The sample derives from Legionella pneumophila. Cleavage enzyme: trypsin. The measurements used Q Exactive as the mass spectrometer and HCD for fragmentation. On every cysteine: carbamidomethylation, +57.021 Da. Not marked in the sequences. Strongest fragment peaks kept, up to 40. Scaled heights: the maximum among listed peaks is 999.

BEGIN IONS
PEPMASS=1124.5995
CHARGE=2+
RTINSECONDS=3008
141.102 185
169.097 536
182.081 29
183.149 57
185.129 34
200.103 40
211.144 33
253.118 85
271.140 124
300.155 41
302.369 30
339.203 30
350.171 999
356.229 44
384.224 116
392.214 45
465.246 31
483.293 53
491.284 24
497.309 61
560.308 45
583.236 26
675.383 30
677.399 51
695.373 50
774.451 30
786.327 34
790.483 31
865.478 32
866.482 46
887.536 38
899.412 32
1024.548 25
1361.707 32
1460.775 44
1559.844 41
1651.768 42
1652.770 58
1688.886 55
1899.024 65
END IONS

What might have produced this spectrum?
- IADENGADLILVHVVEPIPAY, 0.99

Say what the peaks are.
141.102: int PA-CO; 169.097: int PA; 182.081: y1; 183.149: int PI-CO; 185.129: b2; 211.144: int PI; 253.118: y2; 300.155: b3; 350.171: y3; 465.246: int HVVE; 560.308: y5; 583.236: b6-NH3; 786.327: b8; 899.412: b9; 1024.548: y9; 1361.707: b13; 1460.775: b14; 1559.844: b15; 1688.886: b16; 1899.024: b18

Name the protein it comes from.
Universal stress protein (uspA, A0A130PQU0), residues 25 to 45; it is shared, with other genes numbering 1.

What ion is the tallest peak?
m/z 350.171 is due to y3, that is, the last 3 residues (PAY), charge 1+.